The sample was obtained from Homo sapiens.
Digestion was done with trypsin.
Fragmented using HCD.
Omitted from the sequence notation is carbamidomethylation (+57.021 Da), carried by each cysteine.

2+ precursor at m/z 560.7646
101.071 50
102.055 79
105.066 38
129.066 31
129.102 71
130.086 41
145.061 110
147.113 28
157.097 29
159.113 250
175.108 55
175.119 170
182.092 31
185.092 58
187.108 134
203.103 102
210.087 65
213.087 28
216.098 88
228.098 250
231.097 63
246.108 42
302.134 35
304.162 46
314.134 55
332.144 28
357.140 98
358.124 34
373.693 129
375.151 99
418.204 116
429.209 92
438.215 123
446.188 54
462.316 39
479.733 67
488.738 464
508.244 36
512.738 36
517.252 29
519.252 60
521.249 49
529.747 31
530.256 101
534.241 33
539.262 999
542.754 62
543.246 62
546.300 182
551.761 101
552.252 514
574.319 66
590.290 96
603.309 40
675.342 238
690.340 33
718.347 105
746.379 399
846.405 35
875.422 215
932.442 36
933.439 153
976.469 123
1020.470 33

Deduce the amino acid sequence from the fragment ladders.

Precursor neutral mass is 1119.515 Da (m/z 560.7646, charge state 2+).

y ladder, starting at 19.018 for water plus a proton, read from the C-terminus:
y1 175.119: +156.101 = R
y2 304.162: +129.043 = E
y3 418.204: +114.042 = N
y4 546.300: +128.096 = K
y5 675.342: +129.042 = E
y6 746.379: +71.037 = A
y7 875.422: +129.043 = E
y8 976.469: +101.047 = T
Last y ion to MH+: 144.05 = a mass that would fit G + S

b ladder, starting at 1.007 for a proton, read from the N-terminus:
b ion 145.061: +144.054 = a mass that would fit G + S
b ion 246.108: +101.047 = T
b ion 375.151: +129.043 = E
b ion 446.188: +71.037 = A

Partial sequence: (144.054 Da)TEAEKNER.

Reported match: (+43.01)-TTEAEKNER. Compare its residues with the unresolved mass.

Gap 144.054 -> (+43.01)-T (144.053)
Peptide mass: 1119.516 Da (calculated).

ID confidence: 0.99
Marked peaks: 102.055 -> E immonium | 145.061 -> b1 | 175.119 -> y1 | 203.103 -> int TE-CO | 213.087 -> int TE-H2O | 228.098 -> b2-H2O | 231.097 -> int TE | 246.108 -> b2 | 302.134 -> int TEA | 304.162 -> y2 | 357.140 -> b3-H2O | 373.693 -> y6 2+ | 375.151 -> b3 | 418.204 -> y3 | 429.209 -> y7-H2O 2+ | 438.215 -> y7 2+ | 446.188 -> b4 | 479.733 -> y8-H2O 2+ | 488.738 -> y8 2+ | 546.300 -> y4 | 551.761 -> precursor-H2O 2+ | 552.252 -> precursor-NH3 2+ | 675.342 -> y5 | 746.379 -> y6 | 875.422 -> y7 | 976.469 -> y8